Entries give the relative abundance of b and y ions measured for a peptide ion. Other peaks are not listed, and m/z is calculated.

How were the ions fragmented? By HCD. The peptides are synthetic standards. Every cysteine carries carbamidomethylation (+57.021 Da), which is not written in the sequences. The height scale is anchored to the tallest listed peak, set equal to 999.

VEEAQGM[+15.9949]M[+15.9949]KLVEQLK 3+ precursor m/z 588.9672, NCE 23
833.413, 280 "y14++"
768.892, 999 "y13++"
729.451, 10 "y6"
704.370, 260 "y12++"
668.852, 120 "y11++"
616.366, 30 "y5"
604.823, 170 "y10++"
575.268, 10 "b10++"
557.257, 20 "b5"
517.298, 20 "y4"
429.198, 30 "b4"
358.161, 70 "b3"
229.118, 390 "b2"

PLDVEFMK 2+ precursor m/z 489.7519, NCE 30
881.444, 659 "y7"
768.360, 999 "y6"
701.350, 90 "b6"
653.333, 200 "y5"
554.264, 180 "y4"
425.222, 210 "y3"
327.170, 20 "y5++"
326.171, 200 "b3"
278.153, 160 "y2"
211.144, 190 "b2"
147.113, 160 "y1"

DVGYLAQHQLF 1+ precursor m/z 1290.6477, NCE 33
1175.621, 30 "y10"
1125.569, 300 "b10"
1076.552, 70 "y9"
1019.531, 50 "y8"
1012.485, 699 "b9"
884.426, 609 "b8"
747.367, 220 "b7"
743.383, 180 "y6"
672.346, 110 "y5"
619.309, 370 "b6"
548.271, 360 "b5"
544.288, 999 "y4"
435.187, 430 "b4"
272.124, 290 "b3"
215.103, 80 "b2"
166.086, 90 "y1"

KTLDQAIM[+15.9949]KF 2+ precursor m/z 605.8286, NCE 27
1082.555, 566 "y9"
1045.571, 67 "b9"
981.507, 433 "y8"
917.476, 999 "b8"
868.423, 266 "y7"
770.441, 766 "b7"
753.396, 466 "y6"
657.357, 266 "b6"
625.338, 200 "y5"
586.320, 100 "b5"
554.301, 166 "y4"
541.781, 17 "y9++"
523.289, 233 "b9++"
459.242, 100 "b8++"
458.261, 566 "b4"
441.217, 466 "y3"
385.724, 50 "b7++"
343.234, 100 "b3"
294.181, 632 "y2"
230.150, 166 "b2"
166.086, 133 "y1"

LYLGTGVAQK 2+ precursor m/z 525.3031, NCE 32
936.515, 170 "y9"
775.435, 210 "b8"
773.452, 999 "y8"
660.367, 759 "y7"
603.346, 130 "y6"
502.298, 140 "y5"
445.277, 80 "y4"
390.239, 30 "b3"
346.208, 210 "y3"
277.155, 500 "b2"
275.171, 120 "y2"
147.113, 310 "y1"

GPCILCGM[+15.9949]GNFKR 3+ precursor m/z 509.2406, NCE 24
1098.518, 20 "y9"
985.434, 50 "y8"
825.404, 70 "y7"
768.382, 10 "y6"
758.332, 20 "b7"
701.311, 10 "b6"
686.320, 909 "y11++"
621.347, 60 "y5"
606.305, 809 "y10++"
564.325, 10 "y4"
549.763, 999 "y9++"
541.280, 50 "b5"
493.221, 460 "y8++"
450.282, 20 "y3"
428.196, 110 "b4"
413.205, 90 "y7++"
384.695, 20 "y6++"
315.112, 400 "b3"
311.177, 20 "y5++"
303.214, 10 "y2"
175.119, 40 "y1"
155.081, 200 "b2"

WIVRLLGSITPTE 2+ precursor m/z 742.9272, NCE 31
1185.684, 30 "y11"
1139.693, 609 "b10"
1086.615, 10 "y10"
1038.646, 160 "b9"
925.562, 70 "b8"
838.530, 30 "b7"
781.508, 80 "b6"
668.424, 20 "b5"
618.877, 10 "b11++"
570.350, 60 "b10++"
555.340, 30 "b4"
463.285, 10 "b8++"
447.209, 180 "y4"
346.161, 999 "y3"
300.171, 20 "b2"
249.108, 190 "y2"
148.060, 30 "y1"

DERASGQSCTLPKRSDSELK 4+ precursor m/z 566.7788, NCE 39
1172.663, 30 "y10"
1092.438, 30 "b10"
1059.579, 370 "y9"
991.390, 30 "b9"
834.432, 50 "y7"
831.359, 200 "b8"
760.891, 230 "y13++"
744.327, 480 "b7"
717.375, 210 "y12++"
678.330, 60 "y6"
637.359, 330 "y11++"
616.269, 679 "b6"
591.298, 20 "y5"
586.835, 260 "y10++"
559.247, 390 "b5"
530.293, 999 "y9++"
481.767, 50 "y8++"
478.585, 20 "y12+++"
476.271, 200 "y4"
472.215, 160 "b4"
416.183, 80 "b8++"
401.178, 250 "b3"
372.667, 70 "b7++"
353.865, 50 "y9+++"
308.638, 60 "b6++"
280.127, 20 "b5++"
260.197, 669 "y2"
245.077, 140 "b2"
201.093, 20 "b3++"
147.113, 759 "y1"

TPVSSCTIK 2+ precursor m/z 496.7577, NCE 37
891.460, 90 "y8"
794.408, 549 "y7"
695.339, 999 "y6"
632.271, 20 "b6"
608.307, 150 "y5"
521.275, 80 "y4"
446.234, 190 "y8++"
385.208, 20 "b4"
361.245, 100 "y3"
298.176, 50 "b3"
260.197, 90 "y2"
199.108, 200 "b2"
147.113, 140 "y1"

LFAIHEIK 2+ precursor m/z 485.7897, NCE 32
857.488, 400 "y7"
824.466, 20 "b7"
710.420, 999 "y6"
639.382, 250 "y5"
582.340, 20 "b5"
526.298, 330 "y4"
429.248, 270 "y7++"
389.239, 100 "y3"
355.713, 110 "y6++"
332.197, 140 "b3"
320.195, 40 "y5++"
263.653, 20 "y4++"
261.160, 360 "b2"
260.197, 130 "y2"
147.113, 120 "y1"

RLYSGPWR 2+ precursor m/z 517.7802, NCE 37
878.452, 490 "y7"
860.441, 240 "b7"
765.368, 460 "y6"
674.362, 80 "b6"
602.305, 220 "y5"
577.309, 999 "b5"
520.288, 80 "b4"
515.273, 110 "y4"
458.251, 60 "y3"
433.256, 60 "b3"
361.198, 20 "y2"
337.685, 10 "b6++"
270.192, 50 "b2"
175.119, 779 "y1"